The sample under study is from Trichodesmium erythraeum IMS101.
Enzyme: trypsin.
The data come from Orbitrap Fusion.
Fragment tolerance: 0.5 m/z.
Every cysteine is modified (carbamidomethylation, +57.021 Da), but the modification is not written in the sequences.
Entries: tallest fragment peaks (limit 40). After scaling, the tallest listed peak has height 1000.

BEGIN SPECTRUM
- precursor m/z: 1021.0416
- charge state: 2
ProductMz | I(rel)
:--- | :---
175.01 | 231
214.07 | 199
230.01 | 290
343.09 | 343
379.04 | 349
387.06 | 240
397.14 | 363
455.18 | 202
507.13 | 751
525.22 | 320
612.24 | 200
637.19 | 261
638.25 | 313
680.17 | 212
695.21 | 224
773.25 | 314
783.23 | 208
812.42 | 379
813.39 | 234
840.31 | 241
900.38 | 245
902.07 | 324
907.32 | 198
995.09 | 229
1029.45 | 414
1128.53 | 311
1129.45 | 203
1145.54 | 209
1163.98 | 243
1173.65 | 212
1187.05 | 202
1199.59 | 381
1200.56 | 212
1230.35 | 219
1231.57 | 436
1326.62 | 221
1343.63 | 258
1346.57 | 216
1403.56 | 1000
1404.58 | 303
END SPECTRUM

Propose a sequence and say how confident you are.
[-17.0265]-QLATQIGFAVEQENLLQR (confidence 99%)

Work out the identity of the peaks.
m/z 175.01: y1 +R
m/z 900.38: y7
m/z 1029.45: y8 +E
m/z 1128.53: y9 +V
m/z 1199.59: y10 +A
m/z 1346.57: y11 +F
m/z 1403.56: y12 +G
m/z 397.14: b4
m/z 525.22: b5 +Q
m/z 638.25: b6 +I
m/z 695.21: b7 +G
m/z 379.04: b4-H2O
m/z 507.13: b5-H2O
m/z 1129.45: y9 isotope
m/z 1200.56: y10 isotope
m/z 1404.58: y12 isotope

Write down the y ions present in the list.
y1, y7, y8, y9, y10, y11 and y12.

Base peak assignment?
The signal at m/z 1403.56 corresponds to y12, namely the last 12 residues (GFAVEQENLLQR), charge 1+.